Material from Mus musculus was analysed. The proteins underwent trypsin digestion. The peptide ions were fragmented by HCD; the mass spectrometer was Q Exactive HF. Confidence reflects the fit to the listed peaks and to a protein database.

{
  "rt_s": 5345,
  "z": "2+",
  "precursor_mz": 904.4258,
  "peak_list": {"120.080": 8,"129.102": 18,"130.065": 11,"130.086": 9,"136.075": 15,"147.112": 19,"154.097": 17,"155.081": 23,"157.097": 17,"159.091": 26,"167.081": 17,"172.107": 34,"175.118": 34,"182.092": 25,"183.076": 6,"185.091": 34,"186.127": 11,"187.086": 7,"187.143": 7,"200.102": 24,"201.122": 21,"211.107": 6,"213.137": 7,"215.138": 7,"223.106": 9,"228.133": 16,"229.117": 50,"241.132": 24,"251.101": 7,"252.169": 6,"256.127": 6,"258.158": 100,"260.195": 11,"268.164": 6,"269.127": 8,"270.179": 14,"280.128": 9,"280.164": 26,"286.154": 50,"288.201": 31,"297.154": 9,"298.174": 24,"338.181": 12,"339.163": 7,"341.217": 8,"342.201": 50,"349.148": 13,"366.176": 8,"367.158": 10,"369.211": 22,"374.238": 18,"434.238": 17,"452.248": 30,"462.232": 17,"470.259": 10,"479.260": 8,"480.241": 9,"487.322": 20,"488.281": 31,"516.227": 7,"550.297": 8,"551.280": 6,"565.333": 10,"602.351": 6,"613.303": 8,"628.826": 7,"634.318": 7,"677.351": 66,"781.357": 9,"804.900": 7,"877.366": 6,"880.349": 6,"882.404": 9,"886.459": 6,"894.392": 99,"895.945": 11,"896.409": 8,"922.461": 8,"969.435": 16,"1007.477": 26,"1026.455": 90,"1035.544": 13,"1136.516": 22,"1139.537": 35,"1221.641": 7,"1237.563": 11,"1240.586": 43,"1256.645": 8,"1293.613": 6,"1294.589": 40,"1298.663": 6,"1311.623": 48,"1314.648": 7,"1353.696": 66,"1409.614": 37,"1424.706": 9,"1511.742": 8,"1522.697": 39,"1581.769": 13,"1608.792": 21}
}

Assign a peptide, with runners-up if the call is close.
WVLN(deam)GTELPNSEEYR
Match probability: 99%

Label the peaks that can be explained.
175.118 -> y1+ +R; 338.181 -> y2+ +Y; 894.392 -> y7+; 1007.477 -> y8+ +L; 1136.516 -> y9+ +E; 1237.563 -> y10+ +T; 1294.589 -> y11+ +G; 1409.614 -> y12+ +N(deam); 1522.697 -> y13+ +L; 286.154 -> b2+ +WV; 877.366 -> y7-NH3+; 258.158 -> a2+; 136.075 -> Y immonium; 159.091 -> W immonium